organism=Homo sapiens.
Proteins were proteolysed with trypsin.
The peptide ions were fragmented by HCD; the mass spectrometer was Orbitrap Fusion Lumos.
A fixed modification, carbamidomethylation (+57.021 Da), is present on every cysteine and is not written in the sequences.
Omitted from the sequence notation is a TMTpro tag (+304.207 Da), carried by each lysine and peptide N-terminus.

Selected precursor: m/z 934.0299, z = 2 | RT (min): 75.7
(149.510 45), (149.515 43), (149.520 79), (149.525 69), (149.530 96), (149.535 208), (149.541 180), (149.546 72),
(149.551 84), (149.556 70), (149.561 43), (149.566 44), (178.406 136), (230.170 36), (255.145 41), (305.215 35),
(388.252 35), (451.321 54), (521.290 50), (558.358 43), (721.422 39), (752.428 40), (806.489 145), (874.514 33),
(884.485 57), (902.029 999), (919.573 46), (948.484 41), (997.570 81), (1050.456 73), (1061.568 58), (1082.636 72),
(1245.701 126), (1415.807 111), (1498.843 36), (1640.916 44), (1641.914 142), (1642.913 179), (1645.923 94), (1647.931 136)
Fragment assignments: 902.029 -> parent-64^2, 806.489 -> y8, 1245.701 -> y11, 1415.807 -> y13, 997.570 -> b6-64, 1082.636 -> y10, 1061.568 -> b6, 884.485 -> b5-64, 919.573 -> y9, 558.358 -> b3-64, 255.145 -> y2-17, 948.484 -> b5, 721.422 -> b4-64, 305.215 -> cleaved tag
Putative peptide: M[+15.9949]GIYYIPVLGPAPR 90%
Modifications: oxidation on M1
Chemical formula: C82[13C]7H140N18[15N]2O21S
Source protein: Nucleolar protein 10 (NOL10, Q9BSC4)
Species: Homo sapiens
Measured neutral mass: 1866.045 Da
Order taken from the database: G2-I3, P7-R14